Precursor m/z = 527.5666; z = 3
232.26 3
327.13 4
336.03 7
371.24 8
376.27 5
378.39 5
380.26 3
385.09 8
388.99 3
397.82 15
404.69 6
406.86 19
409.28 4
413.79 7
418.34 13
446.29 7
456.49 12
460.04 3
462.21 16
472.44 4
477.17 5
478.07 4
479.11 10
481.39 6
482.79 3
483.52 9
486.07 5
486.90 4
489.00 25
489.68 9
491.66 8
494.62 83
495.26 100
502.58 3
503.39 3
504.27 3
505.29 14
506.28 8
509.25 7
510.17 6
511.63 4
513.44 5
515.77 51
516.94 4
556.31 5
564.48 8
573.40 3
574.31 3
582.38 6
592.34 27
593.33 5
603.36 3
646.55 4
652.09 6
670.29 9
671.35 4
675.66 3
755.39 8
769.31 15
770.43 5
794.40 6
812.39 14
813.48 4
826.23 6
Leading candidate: SRS[Phospho]STAVGYSSWGR, probability 0.35 / SRSS[Phospho]TAVGYSSWGR, probability 0.35 / S[Phospho]RSSTAVGYSSWGR, probability 0.20
Protein match: (thale cress) hypothetical protein (At5g62865, A0A178UNC8); Protein's organism: Arabidopsis thaliana
Matched peaks under the best match:
232.26 3 y(2)
327.13 4 unknown
336.03 7 unknown
371.24 8 unknown
376.27 5 unknown
378.39 5 unknown
380.26 3 unknown
385.09 8 unknown
388.99 3 unknown
397.82 15 y(7)-H2O++
404.69 6 unknown
406.86 19 y(7)++
409.28 4 unknown
413.79 7 unknown
418.34 13 y(3)
446.29 7 b(9)-H3PO4++
456.49 12 y(8)++
460.04 3 unknown
462.21 16 unknown
472.44 4 unknown
477.17 5 unknown
478.07 4 unknown
479.11 10 unknown
481.39 6 unknown
482.79 3 unknown
483.52 9 unknown
486.07 5 unknown
486.90 4 unknown
489.00 25 unknown
489.68 9 b(10)-H3PO4++
491.66 8 unknown
494.62 83 parent-H3PO4+++
495.26 100 unknown
502.58 3 unknown
503.39 3 unknown
504.27 3 unknown
505.29 14 y(4)
506.28 8 unknown
509.25 7 unknown
510.17 6 unknown
511.63 4 unknown
513.44 5 unknown
515.77 51 unknown
516.94 4 unknown
556.31 5 unknown
564.48 8 unknown
573.40 3 unknown
574.31 3 unknown
582.38 6 unknown
592.34 27 y(5)
593.33 5 y(5) isotope
603.36 3 unknown
646.55 4 unknown
652.09 6 unknown
670.29 9 b(6)
671.35 4 unknown
675.66 3 unknown
755.39 8 y(6)
769.31 15 b(7)
770.43 5 b(7) isotope
794.40 6 unknown
812.39 14 y(7)
813.48 4 y(7) isotope
826.23 6 unknown

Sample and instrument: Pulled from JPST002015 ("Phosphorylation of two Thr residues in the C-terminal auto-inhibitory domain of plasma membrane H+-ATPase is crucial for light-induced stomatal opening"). Sample species: Arabidopsis thaliana. Experimental condition: material: guard cell protoplasts; extract: phosphopeptides (HAMMOC enrichment). Digestion enzyme: trypsin. What were the spectra measured on? LTQ Orbitrap. Fragments were measured at unit resolution, so match them within 0.5 m/z.